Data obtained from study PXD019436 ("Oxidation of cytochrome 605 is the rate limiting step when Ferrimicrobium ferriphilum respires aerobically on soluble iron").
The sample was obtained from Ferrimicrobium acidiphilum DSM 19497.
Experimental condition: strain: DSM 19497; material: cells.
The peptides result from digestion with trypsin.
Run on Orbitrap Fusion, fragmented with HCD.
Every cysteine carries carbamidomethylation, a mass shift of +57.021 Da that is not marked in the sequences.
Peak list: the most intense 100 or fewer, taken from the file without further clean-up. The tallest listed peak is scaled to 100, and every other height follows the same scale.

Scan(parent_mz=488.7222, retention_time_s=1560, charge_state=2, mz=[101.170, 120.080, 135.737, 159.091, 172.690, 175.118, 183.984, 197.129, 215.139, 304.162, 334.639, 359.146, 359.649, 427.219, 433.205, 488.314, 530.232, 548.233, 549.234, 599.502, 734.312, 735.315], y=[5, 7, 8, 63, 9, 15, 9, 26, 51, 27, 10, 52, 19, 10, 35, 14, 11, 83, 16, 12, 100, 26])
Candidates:
* ELWDQ[Deamidated]ER - 0.99
Modifications: deamidation on Q5
Backbone bonds with an ion: 5 of 6
Precursor neutral mass: 975.430 Da
Peak identities:
175.118,y(1)
304.162,y(2)
433.205,y(3)
548.233,y(4)
734.312,y(5)
359.146,y(5)-17^2+
215.139,a(2)
159.091,immonium W
359.649,y(5)-17^2+ isotope
549.234,y(4) isotope
735.315,y(5) isotope